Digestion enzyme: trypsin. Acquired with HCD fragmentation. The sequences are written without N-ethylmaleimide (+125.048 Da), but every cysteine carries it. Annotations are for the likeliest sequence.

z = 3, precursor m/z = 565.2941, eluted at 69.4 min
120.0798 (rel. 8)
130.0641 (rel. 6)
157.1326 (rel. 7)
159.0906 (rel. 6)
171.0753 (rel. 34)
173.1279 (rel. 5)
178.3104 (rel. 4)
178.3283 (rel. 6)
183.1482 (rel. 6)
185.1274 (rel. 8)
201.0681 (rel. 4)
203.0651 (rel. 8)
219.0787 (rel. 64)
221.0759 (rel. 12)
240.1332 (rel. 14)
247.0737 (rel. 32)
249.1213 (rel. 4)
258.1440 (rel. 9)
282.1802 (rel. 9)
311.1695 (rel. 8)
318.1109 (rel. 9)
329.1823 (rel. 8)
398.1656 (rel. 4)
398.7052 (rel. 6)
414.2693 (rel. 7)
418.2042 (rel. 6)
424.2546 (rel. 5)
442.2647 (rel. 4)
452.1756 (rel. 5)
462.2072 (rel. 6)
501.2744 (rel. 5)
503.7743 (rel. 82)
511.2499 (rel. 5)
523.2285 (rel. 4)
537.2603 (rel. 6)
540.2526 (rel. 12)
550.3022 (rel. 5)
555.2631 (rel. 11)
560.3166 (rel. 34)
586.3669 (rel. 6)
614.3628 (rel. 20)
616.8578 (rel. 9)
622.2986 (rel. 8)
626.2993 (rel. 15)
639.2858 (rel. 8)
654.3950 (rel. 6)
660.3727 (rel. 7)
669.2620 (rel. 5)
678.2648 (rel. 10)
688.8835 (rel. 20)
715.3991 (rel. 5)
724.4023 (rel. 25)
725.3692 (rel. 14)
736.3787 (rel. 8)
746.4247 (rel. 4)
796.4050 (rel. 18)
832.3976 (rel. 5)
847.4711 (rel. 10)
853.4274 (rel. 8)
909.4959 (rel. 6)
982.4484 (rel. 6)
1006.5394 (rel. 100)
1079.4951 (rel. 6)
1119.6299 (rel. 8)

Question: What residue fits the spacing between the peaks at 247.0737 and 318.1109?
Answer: The distance between the peaks is 71.0372, which fits the residue mass of alanine (A), 71.0371.

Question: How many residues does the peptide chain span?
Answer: 17 amino acid residues.

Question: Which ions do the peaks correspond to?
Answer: 418.20 is y4 | 555.26 is y5 +H | 626.30 is y6 +A | 725.37 is y7 +V | 796.41 is y8 +A | 398.71 is y8++ | 909.50 is y9 +I | 1006.54 is y10 +P | 503.77 is y10++ | 1119.63 is y11 +L | 560.32 is y11++ | 616.86 is y12++ +I | 660.37 is y13++ +S | 688.88 is y14++ +G | 724.40 is y15++ +A | 247.07 is b2 +DM | 318.11 is b3 +A | 715.40 is y15-H2O++ | 219.08 is a2 | 157.13 is int. IA-CO | 185.13 is int. IA | 240.13 is int. GSI-H2O | 258.14 is int. GSI | 282.18 is int. PIA | 329.18 is int. AGSI

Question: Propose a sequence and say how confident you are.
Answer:
1. DMAGSILPIAVAHGEGR (prob. 99%)

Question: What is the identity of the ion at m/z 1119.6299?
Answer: At m/z 1119.6299 the ion is y11, which denotes the last 11 residues (LPIAVAHGEGR), charge 1+.

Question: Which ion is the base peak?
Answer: Peak m/z 1006.5394 -> y10: the last 10 residues (PIAVAHGEGR), charge 1+.